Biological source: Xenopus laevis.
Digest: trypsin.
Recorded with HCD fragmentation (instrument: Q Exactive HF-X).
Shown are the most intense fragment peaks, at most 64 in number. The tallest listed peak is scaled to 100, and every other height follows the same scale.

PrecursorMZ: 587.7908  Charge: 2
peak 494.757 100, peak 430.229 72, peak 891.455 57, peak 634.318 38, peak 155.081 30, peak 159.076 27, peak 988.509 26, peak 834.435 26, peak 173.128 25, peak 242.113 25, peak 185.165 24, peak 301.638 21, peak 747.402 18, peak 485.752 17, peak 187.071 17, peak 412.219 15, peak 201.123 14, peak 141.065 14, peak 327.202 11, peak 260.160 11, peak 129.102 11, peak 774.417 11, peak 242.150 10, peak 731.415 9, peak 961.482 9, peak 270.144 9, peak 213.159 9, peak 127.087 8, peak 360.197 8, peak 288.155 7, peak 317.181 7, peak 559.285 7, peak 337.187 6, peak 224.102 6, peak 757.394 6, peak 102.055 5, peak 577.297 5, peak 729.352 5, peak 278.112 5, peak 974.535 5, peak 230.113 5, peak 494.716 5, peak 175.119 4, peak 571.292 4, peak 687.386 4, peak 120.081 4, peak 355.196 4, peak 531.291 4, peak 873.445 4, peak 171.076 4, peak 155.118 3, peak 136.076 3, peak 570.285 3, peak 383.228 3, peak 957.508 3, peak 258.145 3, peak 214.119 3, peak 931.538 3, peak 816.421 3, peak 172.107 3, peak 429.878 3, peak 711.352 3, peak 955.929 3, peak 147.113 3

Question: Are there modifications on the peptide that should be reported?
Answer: Yes, report oxidation on P9 and oxidation on P11.

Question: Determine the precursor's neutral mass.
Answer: It is 1173.567 Da, since (m/z − 1.00728) × 2 gives that value.

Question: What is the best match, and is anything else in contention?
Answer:
1. GEPGSIGFP(+15.99)GP(+15.99)K	90%

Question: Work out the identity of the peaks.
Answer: 102.06: imm. E, 120.08: imm. F, 127.09: PG-CO internal, 129.10: y1-H2O, 147.11: y1, 155.08: PG internal, 159.08: a2, 171.08: P(+15.99)G internal, 173.13: SI-CO internal, 187.07: b2, 201.12: SI internal, 224.10: PGS-H2O internal, 242.11: PGS internal, 242.15: y2-H2O, 258.15: GSI internal, 260.16: y2, 317.18: y3, 355.20: PGSI internal, 412.22: y4-H2O, 430.23: y4, 485.75: y10-H2O^2+, 494.76: y10^2+, 559.29: PGSIGF internal, 577.30: y5, 634.32: y6, 747.40: y7, 816.42: y8-H2O, 834.44: y8, 873.45: y9-H2O, 891.46: y9, 988.51: y10

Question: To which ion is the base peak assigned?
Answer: The ion observed at m/z 494.757 is y10^2+. It represents the last 10 residues (PGSIGFPGPK), charge 2+.

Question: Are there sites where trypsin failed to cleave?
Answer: No missed sites.

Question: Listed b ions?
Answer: b2.